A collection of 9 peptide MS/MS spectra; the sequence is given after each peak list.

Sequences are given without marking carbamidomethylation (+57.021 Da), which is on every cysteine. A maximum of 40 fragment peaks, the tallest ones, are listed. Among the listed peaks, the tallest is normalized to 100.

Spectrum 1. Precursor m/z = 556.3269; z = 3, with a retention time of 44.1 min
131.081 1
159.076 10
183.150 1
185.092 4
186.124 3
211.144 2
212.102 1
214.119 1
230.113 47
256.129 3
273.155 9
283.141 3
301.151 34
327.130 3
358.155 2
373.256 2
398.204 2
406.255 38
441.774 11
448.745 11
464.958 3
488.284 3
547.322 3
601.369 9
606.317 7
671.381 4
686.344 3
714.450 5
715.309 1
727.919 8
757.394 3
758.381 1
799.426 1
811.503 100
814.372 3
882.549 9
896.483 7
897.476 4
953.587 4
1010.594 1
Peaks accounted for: TG-CO internal (131.081), TG internal (159.076), PI-CO internal (183.150), PI internal (211.144), TGA-H2O internal (212.102), TGA internal (230.113), TGAA internal (301.151), y3 (373.256), y7++ (406.255), y8++ (441.774), y4 (488.284), y11-H2O++ (547.322), y5 (601.369), y6 (714.450), y7 (811.503), y8 (882.549), y9 (953.587), y10 (1010.594)
Leading candidate: (carb)-AAKNKTGAAPIIDVVR
Match confidence: 99%

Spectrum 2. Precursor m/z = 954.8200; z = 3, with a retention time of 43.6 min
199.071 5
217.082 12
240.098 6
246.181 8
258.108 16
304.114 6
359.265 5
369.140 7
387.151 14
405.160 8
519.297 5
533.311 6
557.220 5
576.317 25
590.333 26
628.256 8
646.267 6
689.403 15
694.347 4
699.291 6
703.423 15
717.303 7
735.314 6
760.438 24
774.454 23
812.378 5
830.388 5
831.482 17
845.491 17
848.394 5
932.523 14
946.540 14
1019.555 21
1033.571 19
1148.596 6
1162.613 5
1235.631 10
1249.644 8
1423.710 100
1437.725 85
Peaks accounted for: SE-H2O internal (199.071), SE internal (217.082), y2 (246.181), SES internal (304.114), y3 (359.265), STSE internal (405.160), y4 (519.297), y5 (576.317), y6 (689.403), y7 (760.438), y8 (831.482), y9 (932.523), y10 (1019.555), y11 (1148.596), y12 (1235.631), y14 (1423.710)
Leading candidate: (ac)-KGPSVFPLAPCSRSTSESTAALGCLVK
Match confidence: 90%

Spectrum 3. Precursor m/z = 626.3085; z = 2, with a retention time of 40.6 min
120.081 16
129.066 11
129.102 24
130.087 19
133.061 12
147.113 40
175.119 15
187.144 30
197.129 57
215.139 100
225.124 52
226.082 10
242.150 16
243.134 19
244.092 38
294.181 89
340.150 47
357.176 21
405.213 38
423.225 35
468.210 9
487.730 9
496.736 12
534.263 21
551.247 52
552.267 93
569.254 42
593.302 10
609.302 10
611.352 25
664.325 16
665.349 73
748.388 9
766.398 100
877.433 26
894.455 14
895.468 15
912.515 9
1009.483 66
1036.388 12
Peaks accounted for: immonium F (120.081), y1-H2O (129.102), y1-NH3 (130.087), y1 (147.113), a2 (215.139), b2-H2O (225.124), b2 (243.134), DQ internal (244.092), y2 (294.181), b3-H2O (340.150), LDQ internal (357.176), y3-H2O (405.213), y3 (423.225), b4-H2O (468.210), y8-NH3++ (496.736), y4 (552.267), b5-H2O (569.254), y5 (665.349), y6-H2O (748.388), y6 (766.398), y7-NH3 (877.433), y7 (894.455), y8 (1009.483)
Leading candidate: ELDQTLEEFK
Match confidence: 99%

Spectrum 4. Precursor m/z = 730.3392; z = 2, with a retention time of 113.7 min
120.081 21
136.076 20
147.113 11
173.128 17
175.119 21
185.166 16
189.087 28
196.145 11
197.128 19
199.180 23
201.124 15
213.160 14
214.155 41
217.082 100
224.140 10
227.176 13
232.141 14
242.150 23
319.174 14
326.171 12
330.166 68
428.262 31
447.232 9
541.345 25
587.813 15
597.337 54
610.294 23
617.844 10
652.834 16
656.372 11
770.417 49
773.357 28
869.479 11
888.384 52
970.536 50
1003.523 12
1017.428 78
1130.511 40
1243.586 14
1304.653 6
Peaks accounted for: immonium Y (136.076), y1 (175.119), a2 (189.087), LL-CO internal (199.180), b2 (217.082), LL internal (227.176), y2 (232.141), y3 (319.174), b3 (330.166), y4 (447.232), y5 (610.294), y6 (773.357), y7 (888.384), y8 (1017.428), y9 (1130.511), y10 (1243.586)
Leading candidate: SELLEDYYQSGR
Match confidence: 99%

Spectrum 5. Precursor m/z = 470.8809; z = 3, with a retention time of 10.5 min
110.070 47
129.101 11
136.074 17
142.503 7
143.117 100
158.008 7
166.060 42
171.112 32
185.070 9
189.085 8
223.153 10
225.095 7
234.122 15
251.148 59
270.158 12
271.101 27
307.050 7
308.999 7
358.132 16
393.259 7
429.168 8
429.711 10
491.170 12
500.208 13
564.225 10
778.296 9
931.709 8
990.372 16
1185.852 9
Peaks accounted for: immonium H (110.070), immonium Y (136.074), a2 (143.117), b2 (171.112), IH-CO internal (223.153), SH internal (225.095), IH internal (251.148), y2 (271.101), y3 (358.132), y4 (429.168), y5 (500.208), y10++ (564.225), y7 (778.296), y9 (990.372)
Leading candidate: AVIHPDYDAASHD
Match confidence: 99%

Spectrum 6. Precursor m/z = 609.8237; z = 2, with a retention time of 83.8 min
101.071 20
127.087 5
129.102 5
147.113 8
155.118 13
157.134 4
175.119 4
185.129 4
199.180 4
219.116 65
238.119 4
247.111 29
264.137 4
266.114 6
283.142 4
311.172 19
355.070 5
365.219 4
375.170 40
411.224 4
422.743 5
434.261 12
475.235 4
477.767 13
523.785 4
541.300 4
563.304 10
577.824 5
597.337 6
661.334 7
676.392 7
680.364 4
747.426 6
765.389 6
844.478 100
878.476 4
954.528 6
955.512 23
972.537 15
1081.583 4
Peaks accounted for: immonium Q (101.071), y1-H2O (129.102), y1 (147.113), AL-CO internal (157.134), AL internal (185.129), a2 (219.116), b2 (247.111), b3-CH4SO (311.172), b3 (375.170), PALE internal (411.224), y8++ (422.743), y4 (434.261), y9-H2O++ (477.767), y5 (563.304), parent-CH4SO++ (577.824), y6 (676.392), y7 (747.426), y8 (844.478), y9-H2O (954.528), y9-NH3 (955.512), y9 (972.537)
Leading candidate: M(ox)VQPALESSLK
Match confidence: 99%

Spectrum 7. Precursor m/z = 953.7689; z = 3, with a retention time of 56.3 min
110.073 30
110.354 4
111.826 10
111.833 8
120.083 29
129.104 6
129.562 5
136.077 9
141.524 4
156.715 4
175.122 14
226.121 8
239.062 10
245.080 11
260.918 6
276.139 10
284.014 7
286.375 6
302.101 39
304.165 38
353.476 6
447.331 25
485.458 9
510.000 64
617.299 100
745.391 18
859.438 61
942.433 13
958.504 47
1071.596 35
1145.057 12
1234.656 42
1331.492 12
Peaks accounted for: immonium H (110.073), immonium F (120.083), immonium Y (136.077), y1 (175.122), FQ internal (276.139), y2 (304.165), y5 (617.299), y6 (745.391), y7 (859.438), y8 (958.504), y9 (1071.596), y10 (1234.656)
Leading candidate: EGLHCDFACLM(ox)FQYLVNKPSEER
Match confidence: 90%

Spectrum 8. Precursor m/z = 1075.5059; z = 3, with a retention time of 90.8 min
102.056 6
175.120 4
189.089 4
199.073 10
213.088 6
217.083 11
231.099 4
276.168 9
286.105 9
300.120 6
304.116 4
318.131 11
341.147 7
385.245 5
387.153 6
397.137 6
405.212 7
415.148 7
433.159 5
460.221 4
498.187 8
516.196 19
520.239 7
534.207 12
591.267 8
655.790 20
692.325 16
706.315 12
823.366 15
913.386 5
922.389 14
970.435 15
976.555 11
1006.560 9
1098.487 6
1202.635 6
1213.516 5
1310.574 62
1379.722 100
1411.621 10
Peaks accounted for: immonium E (102.056), y1 (175.120), ES-CO internal (189.089), ES-H2O internal (199.073), PD internal (213.088), ES internal (217.083), ET internal (231.099), y2 (276.168), ESS-H2O internal (286.105), SET-H2O internal (300.120), ESS internal (304.116), SET internal (318.131), PDQ internal (341.147), y3 (405.212), ESSE internal (433.159), y4 (520.239), y11++ (655.790), y6 (692.325), y12++ (706.315), y7 (823.366), y16-H2O++ (913.386), y16++ (922.389), y8 (970.435), y9 (1098.487), y10 (1213.516), y11 (1310.574), y12 (1411.621)
Leading candidate: SKSQEMVHLVNKESSETPDQFMTADETR
Match confidence: 90%

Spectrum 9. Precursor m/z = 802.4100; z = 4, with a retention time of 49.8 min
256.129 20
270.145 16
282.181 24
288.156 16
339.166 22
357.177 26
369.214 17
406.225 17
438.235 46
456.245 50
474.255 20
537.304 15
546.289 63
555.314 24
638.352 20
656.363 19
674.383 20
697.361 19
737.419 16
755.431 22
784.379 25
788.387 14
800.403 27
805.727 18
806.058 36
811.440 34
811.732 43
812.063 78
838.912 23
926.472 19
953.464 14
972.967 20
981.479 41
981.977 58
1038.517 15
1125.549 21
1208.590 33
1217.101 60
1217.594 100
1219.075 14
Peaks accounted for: b3-H2O (270.145), b3 (288.156), b4-H2O (357.177), y7++ (406.225), b5-H2O (456.245), b5 (474.255), y5 (546.289), b6-H2O (555.314), b7-H2O (656.363), b7 (674.383), b8-H2O (755.431), y13++ (788.387), y7 (811.440), y22+++ (812.063), y14++ (838.912), y8 (926.472), y16++ (953.464), y17-H2O++ (972.967), y17++ (981.977), y18++ (1038.517), y20++ (1125.549), y22-H2O++ (1208.590), y22++ (1217.594)
Leading candidate: SLSSVVTVPSSSLGTQTYICNVN(deam)HKPSNTK
Match confidence: 85%

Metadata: Derived from Homo sapiens. Peptide fragmentation: HCD.